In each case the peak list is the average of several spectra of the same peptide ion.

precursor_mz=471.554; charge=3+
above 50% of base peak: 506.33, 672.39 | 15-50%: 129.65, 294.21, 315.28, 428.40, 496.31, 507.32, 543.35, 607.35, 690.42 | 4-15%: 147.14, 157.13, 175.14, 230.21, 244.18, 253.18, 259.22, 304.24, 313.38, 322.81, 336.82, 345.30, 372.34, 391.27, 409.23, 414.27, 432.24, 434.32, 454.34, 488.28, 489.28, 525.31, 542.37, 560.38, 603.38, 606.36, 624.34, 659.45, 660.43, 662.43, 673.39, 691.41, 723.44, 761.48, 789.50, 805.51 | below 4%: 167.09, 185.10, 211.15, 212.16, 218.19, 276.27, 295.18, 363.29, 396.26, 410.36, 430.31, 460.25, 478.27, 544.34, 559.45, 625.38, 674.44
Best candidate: RFSDPSVQSDM(ox)K
Conf.: 0.99
Mods: oxidation on M11
Chemical formula: C58H93N17O22S
Theoretical neutral mass: 1411.6402 Da
Share of listed intensity explained: 56%
Backbone bonds with an ion: 9 of 11
Residues whose order the peaks leave open: R1-F2, S3-D4
Annotation: {"147.14": "y1", "294.21": "y2", "304.24": "b2", "363.29": "a3", "409.23": "y3", "454.34": "y8 2+", "488.28": "b4-H2O", "489.28": "b4-NH3", "496.31": "y4", "506.33": "b4", "507.32": "b4 13C", "560.38": "b10 2+", "603.38": "b5", "606.36": "y5-H2O", "607.35": "y5-NH3", "624.34": "y5", "625.38": "y5 13C", "672.39": "b6-H2O", "673.39": "b6-H2O 13C", "690.42": "b6", "691.41": "b6 13C", "723.44": "y6", "789.50": "b7"}

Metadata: Sample species: Zea mays. Fragmentation | HCD. Fragment masses are of low resolution, good to about 0.5 m/z.